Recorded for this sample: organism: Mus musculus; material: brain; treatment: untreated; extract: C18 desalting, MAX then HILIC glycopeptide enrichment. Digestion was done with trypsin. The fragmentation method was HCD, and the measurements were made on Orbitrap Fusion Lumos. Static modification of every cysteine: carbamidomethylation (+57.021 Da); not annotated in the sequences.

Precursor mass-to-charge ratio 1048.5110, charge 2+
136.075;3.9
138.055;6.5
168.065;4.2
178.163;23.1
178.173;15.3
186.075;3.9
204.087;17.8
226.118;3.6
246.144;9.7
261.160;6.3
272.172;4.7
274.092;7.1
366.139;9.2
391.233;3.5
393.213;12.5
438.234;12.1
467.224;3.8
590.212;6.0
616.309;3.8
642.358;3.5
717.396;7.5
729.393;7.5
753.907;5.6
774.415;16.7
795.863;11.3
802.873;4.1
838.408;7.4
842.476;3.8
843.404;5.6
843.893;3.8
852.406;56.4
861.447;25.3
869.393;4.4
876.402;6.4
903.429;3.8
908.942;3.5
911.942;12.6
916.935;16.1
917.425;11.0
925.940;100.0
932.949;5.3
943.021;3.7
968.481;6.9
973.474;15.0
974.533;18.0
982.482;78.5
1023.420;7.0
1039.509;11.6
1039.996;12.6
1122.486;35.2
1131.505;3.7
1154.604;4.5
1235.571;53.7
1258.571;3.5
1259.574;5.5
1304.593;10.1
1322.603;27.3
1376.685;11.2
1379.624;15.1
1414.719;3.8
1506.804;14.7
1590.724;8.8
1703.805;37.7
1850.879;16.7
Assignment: VDDEMPQHAVLSGPNLFIN, probability 0.99
Molecular formula: C92H142N24O30S; Theoretical neutral mass: 2095.0044 Da; Bonds covered: 10 of 18; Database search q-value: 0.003; Observed mass: 2095.007 Da; Termini: one end was not made by the enzyme
Peak assignments:
226.12	internal-PQ
246.14	y2
261.16	internal-LF
393.21	y3
590.21	b5
717.40	y6
753.91	y14²⁺
774.42	y7
795.86	b15²⁺
843.40	b16-H2O²⁺
843.89	b16-NH3²⁺
852.41	b16²⁺
861.45	y8
916.94	b17-H2O²⁺
917.43	b17-NH3²⁺
925.94	b17²⁺
932.95	y17-NH3²⁺
973.47	b18-H2O²⁺
974.53	y9
982.48	b18²⁺
1023.42	b9
1039.51	prec-H2O²⁺
1040.00	prec-NH3²⁺
1122.49	b10
1235.57	b11
1304.59	b12-H2O
1322.60	b12
1379.62	b13
1506.80	y14
1590.72	b15
1703.81	b16
1850.88	b17